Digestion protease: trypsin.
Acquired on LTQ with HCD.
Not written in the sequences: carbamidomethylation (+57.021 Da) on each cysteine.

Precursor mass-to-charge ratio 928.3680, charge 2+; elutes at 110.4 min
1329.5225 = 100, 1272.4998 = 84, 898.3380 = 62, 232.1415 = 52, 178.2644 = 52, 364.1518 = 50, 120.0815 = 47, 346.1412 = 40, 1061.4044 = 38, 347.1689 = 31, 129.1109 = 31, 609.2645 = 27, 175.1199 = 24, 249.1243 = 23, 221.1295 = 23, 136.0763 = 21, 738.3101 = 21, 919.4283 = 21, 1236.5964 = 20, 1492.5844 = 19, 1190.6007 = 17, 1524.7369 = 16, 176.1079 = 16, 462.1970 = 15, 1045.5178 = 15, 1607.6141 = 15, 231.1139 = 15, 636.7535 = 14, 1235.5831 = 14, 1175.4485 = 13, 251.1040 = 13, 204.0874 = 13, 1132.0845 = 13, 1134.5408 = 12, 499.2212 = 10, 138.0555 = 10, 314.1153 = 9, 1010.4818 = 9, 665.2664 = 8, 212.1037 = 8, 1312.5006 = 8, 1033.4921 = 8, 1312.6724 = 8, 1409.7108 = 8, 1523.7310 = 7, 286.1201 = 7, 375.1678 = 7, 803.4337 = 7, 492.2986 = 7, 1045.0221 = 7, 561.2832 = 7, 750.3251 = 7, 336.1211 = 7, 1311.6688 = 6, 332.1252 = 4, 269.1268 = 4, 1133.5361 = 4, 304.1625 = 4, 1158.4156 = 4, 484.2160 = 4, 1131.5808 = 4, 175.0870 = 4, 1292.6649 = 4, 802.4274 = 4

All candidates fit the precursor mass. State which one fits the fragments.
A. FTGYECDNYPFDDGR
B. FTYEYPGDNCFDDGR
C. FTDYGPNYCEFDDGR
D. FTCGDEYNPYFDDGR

C = FTDYGPNYCEFDDGR. Matched b and y ion counts: 7 for A, 7 for B, 17 for C and 7 for D.

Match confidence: very strong
Ion assignments: 120.0815 immonium F | 136.0763 immonium Y | 175.1199 y1 | 212.1037 int(PN) | 221.1295 a2 | 231.1139 b2-H2O | 232.1415 y2 | 249.1243 b2 | 269.1268 int(GPN) | 336.1211 int(DYG) | 346.1412 b3-H2O | 347.1689 y3 | 364.1518 b3 | 375.1678 int(PNY) | 462.1970 y4 | 609.2645 y5 | 636.7535 y10²⁺ | 665.2664 y11²⁺ | 738.3101 y6 | 898.3380 y7 | 1061.4044 y8 | 1158.4156 y9-NH3 | 1175.4485 y9 | 1272.4998 y10 | 1312.5006 y11-NH3 | 1329.5225 y11 | 1492.5844 y12 | 1607.6141 y13